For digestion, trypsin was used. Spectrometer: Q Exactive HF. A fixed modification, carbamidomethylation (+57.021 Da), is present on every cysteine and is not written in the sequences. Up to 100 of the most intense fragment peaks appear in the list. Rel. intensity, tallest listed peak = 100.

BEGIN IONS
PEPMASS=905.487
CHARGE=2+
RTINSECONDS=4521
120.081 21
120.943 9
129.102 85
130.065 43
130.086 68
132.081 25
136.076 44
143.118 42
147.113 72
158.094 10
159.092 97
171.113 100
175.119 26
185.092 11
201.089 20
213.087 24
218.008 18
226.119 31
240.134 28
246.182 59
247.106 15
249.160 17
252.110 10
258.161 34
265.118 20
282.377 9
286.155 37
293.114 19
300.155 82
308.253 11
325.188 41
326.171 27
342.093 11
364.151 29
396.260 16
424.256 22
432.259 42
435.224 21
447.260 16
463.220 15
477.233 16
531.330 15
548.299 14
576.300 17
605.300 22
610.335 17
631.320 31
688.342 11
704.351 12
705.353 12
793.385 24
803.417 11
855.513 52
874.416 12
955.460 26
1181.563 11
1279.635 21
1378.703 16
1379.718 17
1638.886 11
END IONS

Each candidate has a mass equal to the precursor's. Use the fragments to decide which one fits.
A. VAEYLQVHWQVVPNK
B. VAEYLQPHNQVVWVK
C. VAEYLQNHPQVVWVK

Option C. Matches (b and y ions) = 7 for A, 11 for B and 13 for C.

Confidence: 99%
Labelled peaks:
ion	m/z
y1 +K	147.113
y2 +V	246.182
y3 +W	432.259
y4 +V	531.330
y7 +PQV	855.513
b2 +VA	171.113
b3 +E	300.155
b4 +Y	463.220
b5 +L	576.300
b6 +Q	704.351
b8 +NH	955.460
b11 +PQV	1279.635
b12 +V	1378.703
y1-H2O	129.102
y1-NH3	130.086
b11-H2O^2+	631.320
a2	143.118
a4	435.224
int AE	201.089
int PQ	226.119
int NH	252.110
int VW-CO	258.161
int EY-CO	265.118
int VW	286.155
int EY	293.114
int PQV	325.188
int AEY	364.151
int PQVV	424.256
int AEYL	477.233
int PQVVW	610.335
Imm-Y	136.076
Imm-W	159.092
b12 iso1	1379.718